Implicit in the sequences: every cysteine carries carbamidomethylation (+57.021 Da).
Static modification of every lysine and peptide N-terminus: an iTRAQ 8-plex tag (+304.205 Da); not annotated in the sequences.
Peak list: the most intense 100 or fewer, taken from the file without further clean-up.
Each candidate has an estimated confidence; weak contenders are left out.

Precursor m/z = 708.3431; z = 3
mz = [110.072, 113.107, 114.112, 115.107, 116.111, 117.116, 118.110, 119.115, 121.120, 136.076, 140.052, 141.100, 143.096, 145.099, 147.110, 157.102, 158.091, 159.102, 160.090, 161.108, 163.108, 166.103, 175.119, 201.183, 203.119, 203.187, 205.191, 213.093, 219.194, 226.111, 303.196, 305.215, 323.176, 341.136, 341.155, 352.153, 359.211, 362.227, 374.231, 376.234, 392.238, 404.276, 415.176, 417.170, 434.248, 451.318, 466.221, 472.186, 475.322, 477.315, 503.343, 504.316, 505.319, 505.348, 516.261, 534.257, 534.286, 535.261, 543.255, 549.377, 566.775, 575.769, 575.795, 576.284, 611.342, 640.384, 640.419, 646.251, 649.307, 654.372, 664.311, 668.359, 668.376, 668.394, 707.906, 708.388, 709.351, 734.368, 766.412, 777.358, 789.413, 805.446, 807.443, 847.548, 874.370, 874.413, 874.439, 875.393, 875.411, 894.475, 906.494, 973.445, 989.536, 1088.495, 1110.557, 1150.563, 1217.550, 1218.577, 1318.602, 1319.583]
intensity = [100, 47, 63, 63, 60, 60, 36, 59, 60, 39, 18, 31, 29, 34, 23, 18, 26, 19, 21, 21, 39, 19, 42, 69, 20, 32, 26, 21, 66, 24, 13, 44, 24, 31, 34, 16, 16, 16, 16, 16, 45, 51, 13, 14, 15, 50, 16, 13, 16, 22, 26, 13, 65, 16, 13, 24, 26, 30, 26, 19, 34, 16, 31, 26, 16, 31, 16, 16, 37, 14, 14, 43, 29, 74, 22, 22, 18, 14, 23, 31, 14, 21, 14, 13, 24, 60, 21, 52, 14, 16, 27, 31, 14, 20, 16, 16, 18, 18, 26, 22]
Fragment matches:
- 175.119: y1 +R
- 649.307: y5
- 777.358: y6 +Q
- 874.413: y7 +P
- 1088.495: y9 +DV
- 1217.550: y10 +E
- 1318.602: y11 +T
- 392.238: b1 +S
- 505.319: b2 +L
- 668.394: b3 +Y
- 805.446: b4 +H
- 906.494: b5 +T
- 1150.563: b7 +ED
- 575.795: b7++
- 158.091: y1-NH3
- 516.261: y4-H2O
- 566.775: b7-H2O++
- 472.186: internal PQDM
- 110.072: imm(H)
- 136.076: imm(Y)
- 305.215: whole tag
- 113.107: reporter ion
- 114.112: reporter ion
- 115.107: reporter ion
- 116.111: reporter ion
- 117.116: reporter ion
- 118.110: reporter ion
- 119.115: reporter ion
- 121.120: reporter ion
- 875.411: y7 13C
Best hit: SLYHTEDVPQDMVER (very strong, 99%)
Molecular formula: C84[13C]7H143N24[15N]O31S
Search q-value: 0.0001
Source protein: Eukaryotic translation initiation factor 3 subunit E (Ahy_A03g015513, A0A445E0S1)
Species: Arachis hypogaea
Measured neutral mass: 2122.007 Da

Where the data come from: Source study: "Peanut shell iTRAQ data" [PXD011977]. Taxon: Arachis hypogaea. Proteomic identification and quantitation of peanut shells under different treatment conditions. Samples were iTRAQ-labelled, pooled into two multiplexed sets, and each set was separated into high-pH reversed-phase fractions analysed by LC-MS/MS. Sample conditions: run type: fraction series; material: shell; extract: high-pH reversed-phase peptide fraction; itraq channels: mixed treatment conditions. Digestion protease: trypsin. These spectra were measured on TripleTOF 5600.